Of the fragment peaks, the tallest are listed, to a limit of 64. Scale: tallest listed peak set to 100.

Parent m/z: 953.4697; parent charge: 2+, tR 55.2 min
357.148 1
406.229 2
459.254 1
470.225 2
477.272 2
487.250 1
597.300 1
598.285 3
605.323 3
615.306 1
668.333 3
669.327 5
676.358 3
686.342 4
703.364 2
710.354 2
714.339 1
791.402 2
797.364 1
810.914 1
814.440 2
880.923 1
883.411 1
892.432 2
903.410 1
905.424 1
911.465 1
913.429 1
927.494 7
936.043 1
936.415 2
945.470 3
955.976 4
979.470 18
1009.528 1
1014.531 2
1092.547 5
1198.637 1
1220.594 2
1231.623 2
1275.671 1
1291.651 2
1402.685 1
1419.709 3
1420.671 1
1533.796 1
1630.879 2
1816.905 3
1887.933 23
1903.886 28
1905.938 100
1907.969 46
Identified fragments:
y4	406.229
y5 +A	477.272
y7 +GA	605.323
y8 +A	676.358
y9 +D	791.402
y10 +T	892.432
y11 +S	979.470
y12 +I	1092.547
y13 +Q	1220.594
y14 +A	1291.651
y15 +Q	1419.709
y15++	710.354
b5	487.250
b6 +Q	615.306
b7 +A	686.342
b9 +QI	927.494
b10 +S	1014.531
y5-H2O	459.254
y15-NH3	1402.685
y19-NH3++	880.923
b5-NH3	470.225
b6-H2O	597.300
b6-NH3	598.285
b7-H2O	668.333
b7-NH3	669.327
b8-NH3	797.364
precursor	1905.938
Hits: {"QSASLQAQISTDAGAATSAK": 0.99}
Theoretical neutral mass: 1904.9439 Da
Explained intensity: 57%
Bond coverage: 11 of 19
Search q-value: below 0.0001
Residues whose order the peaks leave open: Q1-L5, G14-A15, T17-K20

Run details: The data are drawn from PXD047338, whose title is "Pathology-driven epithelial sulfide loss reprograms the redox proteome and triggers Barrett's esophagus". Sample origin: Homo sapiens. Sample conditions: material: esophageal biopsy. The peptides result from digestion with trypsin. The instrument was timsTOF Pro 2.